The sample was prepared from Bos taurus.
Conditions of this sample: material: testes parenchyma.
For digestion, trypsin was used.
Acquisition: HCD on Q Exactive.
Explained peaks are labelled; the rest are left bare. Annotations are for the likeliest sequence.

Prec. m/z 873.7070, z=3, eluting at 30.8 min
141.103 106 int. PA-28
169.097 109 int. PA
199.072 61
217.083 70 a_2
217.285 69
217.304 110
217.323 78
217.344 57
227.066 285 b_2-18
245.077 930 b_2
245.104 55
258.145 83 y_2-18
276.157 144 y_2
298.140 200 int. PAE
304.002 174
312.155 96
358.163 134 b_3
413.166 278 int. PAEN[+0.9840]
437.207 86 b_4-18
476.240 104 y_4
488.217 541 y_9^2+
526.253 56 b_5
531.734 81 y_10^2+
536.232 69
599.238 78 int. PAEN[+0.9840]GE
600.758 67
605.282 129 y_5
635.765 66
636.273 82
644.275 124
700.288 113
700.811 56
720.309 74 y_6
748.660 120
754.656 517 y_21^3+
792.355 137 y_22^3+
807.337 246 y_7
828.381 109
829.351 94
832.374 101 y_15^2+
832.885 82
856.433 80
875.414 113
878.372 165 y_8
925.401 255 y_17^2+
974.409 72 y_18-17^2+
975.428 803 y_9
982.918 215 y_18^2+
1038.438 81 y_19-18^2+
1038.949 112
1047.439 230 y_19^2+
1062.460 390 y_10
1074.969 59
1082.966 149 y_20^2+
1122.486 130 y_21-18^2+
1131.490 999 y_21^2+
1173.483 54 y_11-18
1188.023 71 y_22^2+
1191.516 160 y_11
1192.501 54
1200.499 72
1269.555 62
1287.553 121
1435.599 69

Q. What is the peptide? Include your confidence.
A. {"EDLPAEN[+0.9840]GETKNEESPASDEAEEK": 0.98}